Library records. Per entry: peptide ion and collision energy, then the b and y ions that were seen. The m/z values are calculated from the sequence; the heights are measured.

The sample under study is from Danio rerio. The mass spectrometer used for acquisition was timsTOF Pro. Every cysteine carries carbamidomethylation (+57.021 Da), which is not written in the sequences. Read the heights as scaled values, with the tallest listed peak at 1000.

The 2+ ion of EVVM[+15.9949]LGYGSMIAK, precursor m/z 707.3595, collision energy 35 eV
229.1183   531 = b2
328.1867   247 = b3
331.2340   1000 = y3
462.2745   247 = y4
475.2221   531 = b4
606.3279   111 = y6
645.3276   580 = b6
769.3913   173 = y7
808.3909   271 = b7
826.4128   161 = y8
939.4968   531 = y9
1086.5322   506 = y10
1185.6006   148 = y11

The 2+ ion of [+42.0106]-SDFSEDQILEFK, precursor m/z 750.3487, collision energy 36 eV
245.0768   117 = b2
294.1812   332 = y2
392.1452   733 = b3
423.2238   423 = y3
479.1772   277 = b4
536.3079   1000 = y4
608.2198   77 = b5
649.3920   182 = y5
723.2468   117 = b6
777.4505   150 = y6
851.3054   179 = b7
892.4775   270 = y7
964.3894   175 = b8
1021.5201   263 = y8
1108.5521   208 = y9
1255.6205   266 = y10
1370.6475   84 = y11

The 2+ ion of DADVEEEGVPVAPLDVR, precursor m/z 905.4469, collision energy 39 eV
274.1874   194 = y2
302.0983   726 = b3
389.2143   839 = y3
401.1667   839 = b4
502.2984   758 = y4
530.2093   613 = b5
599.3511   161 = y5
659.2519   807 = b6
670.3882   807 = y6
769.4567   371 = y7
788.2945   791 = b7
845.3159   597 = b8
866.5094   1000 = y8
944.3843   791 = b9
965.5778   161 = y9
1022.5993   436 = y10
1151.6418   484 = y11
1211.5426   613 = b12
1280.6844   177 = y12

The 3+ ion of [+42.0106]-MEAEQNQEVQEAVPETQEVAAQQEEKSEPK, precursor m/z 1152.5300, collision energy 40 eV
244.1656   880 = y2
303.1009   657 = b2
374.1380   716 = b3
460.2402   731 = y4
487.7431   1000 = y8^2
503.1806   134 = b4
587.2910   642 = y10^2
622.8095   463 = y11^2
631.2392   418 = b5
672.3437   552 = y12^2
736.8650   597 = y13^2
745.2821   492 = b6
800.8943   567 = y14^2
873.3407   299 = b7
915.9395   507 = y16^2
964.4658   418 = y17^2
1002.3833   612 = b8
1014.0000   149 = y18^2
1049.5186   836 = y19^2
1101.4517   149 = b9
1102.5375   657 = y9
1114.0399   716 = y20^2
1178.0692   373 = y21^2
1227.6034   209 = y22^2
1229.5103   299 = b10
1244.6117   149 = y11
1358.5529   925 = b11

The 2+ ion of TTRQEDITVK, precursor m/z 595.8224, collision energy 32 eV
246.1812   650 = y2
347.2289   819 = y3
359.2037   277 = b3
460.3130   434 = y4
575.3399   289 = y5
616.3049   325 = b5
704.3825   108 = y6
731.3318   1000 = b6
832.4411   422 = y7
844.4159   470 = b7
945.4636   289 = b8
1044.5320   120 = b9

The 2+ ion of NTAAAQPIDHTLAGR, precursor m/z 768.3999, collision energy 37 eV
216.0979   250 = b2
287.1350   506 = b3
303.1775   262 = y3
358.1721   1000 = b4
416.2616   131 = y4
429.2092   607 = b5
517.3093   208 = y5
557.2678   173 = b6
654.3206   256 = b7
654.3682   220 = y6
767.4046   220 = b8
769.3951   310 = y7
882.4792   54 = y8
979.5320   464 = y9
1019.4905   83 = b10
1107.5906   143 = y10
1178.6277   202 = y11
1249.6648   60 = y12
1320.7019   137 = y13

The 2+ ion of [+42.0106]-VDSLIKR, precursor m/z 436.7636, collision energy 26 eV
175.1190   39 = y1
257.1132   109 = b2
303.2139   192 = y2
416.2980   734 = y3
457.2293   16 = b4
529.3820   320 = y4
616.4141   1000 = y5
698.4083   17 = b6